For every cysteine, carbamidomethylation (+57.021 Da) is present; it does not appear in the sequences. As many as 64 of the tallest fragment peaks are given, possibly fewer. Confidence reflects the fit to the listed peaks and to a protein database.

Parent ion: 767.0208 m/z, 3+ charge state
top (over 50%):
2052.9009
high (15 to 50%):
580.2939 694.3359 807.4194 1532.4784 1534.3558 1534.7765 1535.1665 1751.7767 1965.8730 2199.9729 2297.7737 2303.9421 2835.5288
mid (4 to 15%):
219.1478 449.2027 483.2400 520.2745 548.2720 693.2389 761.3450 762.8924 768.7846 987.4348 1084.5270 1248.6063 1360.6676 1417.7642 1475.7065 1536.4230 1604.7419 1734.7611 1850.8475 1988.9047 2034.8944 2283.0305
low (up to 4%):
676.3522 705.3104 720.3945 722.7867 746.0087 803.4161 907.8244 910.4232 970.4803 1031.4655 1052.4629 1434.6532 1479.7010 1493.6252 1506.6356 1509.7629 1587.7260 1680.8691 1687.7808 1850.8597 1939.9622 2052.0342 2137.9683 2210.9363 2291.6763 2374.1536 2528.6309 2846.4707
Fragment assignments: 219.1478 a2, 449.2027 b4, 483.2400 y4, 520.2745 a5, 548.2720 b5, 580.2939 y5, 694.3359 y6, 761.3450 precursor-NH3^3+, 807.4194 y7, 970.4803 y8, 1052.4629 b9, 1084.5270 y9, 1360.6676 y11, 1475.7065 y12, 1604.7419 y13, 1687.7808 y14-CH4SO, 1734.7611 y14-NH3, 1751.7767 y14, 1850.8475 y15, 1965.8730 y16, 1988.9047 y17-CH4SO, 2034.8944 y17-H2O, 2052.9009 y17, 2199.9729 y18
Peptide call: VFSDVM(+15.99)EDLYNYINPHNGR
Confidence: 99%
Competing matches: none
Modified residues: oxidation on M6 | Monoisotopic mass: 2298.0375 Da | Precursor mass error: +1.3 ppm | Share of listed intensity explained: 55% | Source protein: Ribonucleoside-diphosphate reductase large subunit (Rrm1, P07742) | Location: 93-111 | Taxon: Mus musculus | Measured neutral mass: 2298.041 Da

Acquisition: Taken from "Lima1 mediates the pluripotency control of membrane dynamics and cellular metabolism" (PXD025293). Sample: Mus musculus. Experimental condition: treatment: proximity-dependent biotinylation of Lima1 interactors; extract: anti-biotin antibody enrichment of biotinylated peptides. The protein sample was treated with trypsin for digestion. The mass spectrometer used for acquisition was timsTOF Pro. The peak lists were processed by MaxQuant, which moves fragments of known charge to their 1+ m/z.